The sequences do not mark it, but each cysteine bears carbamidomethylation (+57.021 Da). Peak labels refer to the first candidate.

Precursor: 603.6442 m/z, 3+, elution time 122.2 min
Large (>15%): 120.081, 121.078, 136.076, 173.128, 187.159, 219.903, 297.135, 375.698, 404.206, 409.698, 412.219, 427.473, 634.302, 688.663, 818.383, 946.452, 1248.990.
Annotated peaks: [(818.383, "y8"), (136.076, "imm(Y)"), (409.698, "y8²⁺"), (375.698, "b7²⁺"), (946.452, "y10"), (634.302, "y6")]
What it could be:
1) AYHALPPIGAPSLGSDDK | toss-up

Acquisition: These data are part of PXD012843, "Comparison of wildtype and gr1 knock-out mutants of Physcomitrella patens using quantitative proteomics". Sample origin: Physcomitrium patens. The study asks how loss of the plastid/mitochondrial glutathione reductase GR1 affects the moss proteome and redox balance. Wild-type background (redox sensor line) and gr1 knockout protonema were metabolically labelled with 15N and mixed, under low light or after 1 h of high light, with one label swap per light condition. Sample conditions: material: protonema; treatment: high light; time: 1 h; mixed genotypes: wild type background (plastid roGFP2 sensor line) and gr1 knockout. The enzyme used for digestion was trypsin. Fragment spectra were generated by HCD and measured on Q Exactive.